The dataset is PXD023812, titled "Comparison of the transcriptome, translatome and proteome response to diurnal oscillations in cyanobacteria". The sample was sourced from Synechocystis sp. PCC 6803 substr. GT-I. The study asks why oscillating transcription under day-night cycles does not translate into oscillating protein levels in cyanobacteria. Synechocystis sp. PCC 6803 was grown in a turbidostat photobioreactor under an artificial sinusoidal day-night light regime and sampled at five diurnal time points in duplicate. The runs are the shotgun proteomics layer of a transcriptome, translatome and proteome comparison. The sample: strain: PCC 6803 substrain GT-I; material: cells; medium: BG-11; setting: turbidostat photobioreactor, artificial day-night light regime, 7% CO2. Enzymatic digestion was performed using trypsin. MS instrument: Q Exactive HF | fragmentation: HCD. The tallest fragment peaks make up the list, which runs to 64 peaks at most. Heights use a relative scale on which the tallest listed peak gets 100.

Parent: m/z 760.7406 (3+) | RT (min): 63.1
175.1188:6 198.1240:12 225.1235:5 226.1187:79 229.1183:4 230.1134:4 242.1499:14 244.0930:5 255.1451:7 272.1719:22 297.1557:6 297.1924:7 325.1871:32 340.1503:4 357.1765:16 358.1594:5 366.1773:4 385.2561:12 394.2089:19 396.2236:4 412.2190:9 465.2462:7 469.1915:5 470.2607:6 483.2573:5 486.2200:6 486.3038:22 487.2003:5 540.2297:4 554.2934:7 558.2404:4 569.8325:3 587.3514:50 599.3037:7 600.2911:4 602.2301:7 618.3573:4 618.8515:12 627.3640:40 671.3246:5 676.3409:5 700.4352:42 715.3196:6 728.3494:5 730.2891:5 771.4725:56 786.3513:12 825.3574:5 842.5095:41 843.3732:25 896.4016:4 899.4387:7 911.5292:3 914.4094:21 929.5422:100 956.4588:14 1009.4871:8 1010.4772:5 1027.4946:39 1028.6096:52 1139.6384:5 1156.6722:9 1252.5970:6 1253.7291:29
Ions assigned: y1 +R = 175.1188 | y2 +P = 272.1719 | y3 +L = 385.2561 | y4 +T = 486.3038 | y5 +T = 587.3514 | y6 +L = 700.4352 | y7 +A = 771.4725 | y8 +A = 842.5095 | y9 +S = 929.5422 | y10 +V = 1028.6096 | y11 +Q = 1156.6722 | y12 +P = 1253.7291 | y12++ = 627.3640 | b2 +IQ = 242.1499 | b3 +D = 357.1765 | b4 +L = 470.2607 | b5 +E = 599.3037 | b6 +E = 728.3494 | b7 +D = 843.3732 | b8 +L = 956.4588 | b9 +A = 1027.4946 | b11 +PQ = 1252.5970 | y2-NH3 = 255.1451 | y9-H2O = 911.5292 | y11-NH3 = 1139.6384 | y11-H2O++ = 569.8325 | y12-H2O++ = 618.3573 | y12-NH3++ = 618.8515 | b2-NH3 = 225.1235 | b3-NH3 = 340.1503 | b7-H2O = 825.3574 | b9-H2O = 1009.4871 | b9-NH3 = 1010.4772 | int. PQ-CO = 198.1240 | int. PQ = 226.1187 | int. DL = 229.1183 | int. SAA = 230.1134 | int. QD = 244.0930 | int. APQ = 297.1557 | int. PQV = 325.1871 | int. DLE = 358.1594 | int. APQV = 396.2236 | int. PQVS = 412.2190 | int. PQVSA = 483.2573 | int. QDLE = 486.2200 | int. DLEE = 487.2003 | int. PQVSAA = 554.2934
Proposed peptide: IQDLEEDLAPQVSAALTTLPR [high, 99%]
Elemental formula: C99H166N26O35; Calculated mass: 2279.2009 Da; Error: -0.4 ppm; Matched intensity: 87%; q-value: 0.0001; From protein: Slr0111 protein (slr0111, Q55887); Protein's organism: Synechocystis sp.; Measured neutral mass: 2279.200 Da